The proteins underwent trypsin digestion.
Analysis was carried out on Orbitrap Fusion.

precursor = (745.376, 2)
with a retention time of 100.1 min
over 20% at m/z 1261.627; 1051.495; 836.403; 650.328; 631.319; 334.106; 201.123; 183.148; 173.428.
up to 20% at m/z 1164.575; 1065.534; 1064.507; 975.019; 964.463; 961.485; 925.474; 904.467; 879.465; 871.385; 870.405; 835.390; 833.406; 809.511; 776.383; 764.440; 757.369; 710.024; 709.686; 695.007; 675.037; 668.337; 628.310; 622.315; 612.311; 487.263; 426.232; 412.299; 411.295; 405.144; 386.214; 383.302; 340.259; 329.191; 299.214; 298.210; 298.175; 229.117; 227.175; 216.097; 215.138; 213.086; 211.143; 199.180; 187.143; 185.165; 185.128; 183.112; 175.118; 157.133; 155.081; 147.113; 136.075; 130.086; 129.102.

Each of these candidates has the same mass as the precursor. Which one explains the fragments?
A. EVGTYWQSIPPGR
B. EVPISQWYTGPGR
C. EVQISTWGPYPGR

Option B.

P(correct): 99%
Marked peaks: 136.08 = Imm-Y, 155.08 = internal-GP, 175.12 = y1, 183.15 = internal-PI-CO, 201.12 = a2, 211.14 = internal-PI, 216.10 = internal-SQ, 229.12 = b2, 298.18 = a3, 329.19 = y3, 386.21 = y4, 426.23 = internal-PISQ, 487.26 = y5, 612.31 = internal-PISQW, 622.32 = y11-H2O²⁺, 631.32 = y11²⁺, 650.33 = y6, 836.40 = y7, 964.46 = y8, 1051.50 = y9, 1164.58 = y10, 1261.63 = y11